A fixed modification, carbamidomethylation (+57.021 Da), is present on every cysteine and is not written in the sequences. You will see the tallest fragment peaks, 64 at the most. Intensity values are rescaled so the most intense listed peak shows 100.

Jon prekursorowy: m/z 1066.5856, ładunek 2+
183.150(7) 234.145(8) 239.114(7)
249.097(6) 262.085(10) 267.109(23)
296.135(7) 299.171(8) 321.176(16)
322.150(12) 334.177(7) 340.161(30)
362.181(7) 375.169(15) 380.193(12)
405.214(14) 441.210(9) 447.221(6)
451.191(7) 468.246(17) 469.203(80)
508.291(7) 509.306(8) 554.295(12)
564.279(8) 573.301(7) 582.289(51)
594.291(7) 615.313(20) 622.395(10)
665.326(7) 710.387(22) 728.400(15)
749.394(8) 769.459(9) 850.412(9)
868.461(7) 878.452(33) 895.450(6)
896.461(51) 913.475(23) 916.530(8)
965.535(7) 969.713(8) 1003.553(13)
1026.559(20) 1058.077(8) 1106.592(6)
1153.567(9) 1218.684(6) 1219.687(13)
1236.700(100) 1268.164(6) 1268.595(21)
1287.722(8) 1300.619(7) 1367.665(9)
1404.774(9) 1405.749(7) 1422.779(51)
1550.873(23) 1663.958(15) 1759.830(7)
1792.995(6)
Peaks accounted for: 234.145 [y2 +SK], 321.176 [y3 +S], 468.246 [y4 +F], 615.313 [y5 +F], 728.400 [y6 +L], 913.475 [y8 +GQ], 1026.559 [y9 +L], 1236.700 [y11 +PI], 1422.779 [y12 +W], 1550.873 [y13 +K], 1663.958 [y14 +L], 1792.995 [y15 +E], 965.535 [y16^2 +H], 340.161 [b3 +TTH], 469.203 [b4 +E], 582.289 [b5 +L], 710.387 [b6 +K], 896.461 [b7 +W], 1106.592 [b9 +PI], 1219.687 [b10 +L], 1404.774 [b12 +GQ], 1218.684 [y11-18], 1405.749 [y12-17], 322.150 [b3-18], 451.191 [b4-18], 564.279 [b5-18], 878.452 [b7-18], 441.210 [a4], 554.295 [a5], 868.461 [a7], 1058.077 [precursor-17^2], 239.114 [internal TH], 249.097 [internal HE-18], 267.109 [internal HE], 299.171 [internal LGQ], 362.181 [internal HEL-18], 380.193 [internal HEL], 508.291 [internal HELK], 509.306 [internal PILGQ], 622.395 [internal PILGQL]
Match: TTHELKWPILGQLFFSSK
Assignment confidence: 99%
Modified residues: none
Calculated mass: 2131.1466 Da
Share of listed intensity explained: 78%
Bond coverage: 13 of 17
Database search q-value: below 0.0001
Order not fixed by the main ion series: P8-I9, G11-Q12, S17-K18

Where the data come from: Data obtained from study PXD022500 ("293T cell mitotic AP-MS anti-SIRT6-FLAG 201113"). The analysed material came from Homo sapiens. Experimental condition: strain: HEK293T; material: cells; treatment: paclitaxel (mitotic arrest); time: mitosis; medium: DMEM with 10% fetal bovine serum; extract: anti-FLAG immunoprecipitation, in-gel digest. Protein cleavage by trypsin. MS instrument: Q Exactive HF | fragmentation: HCD.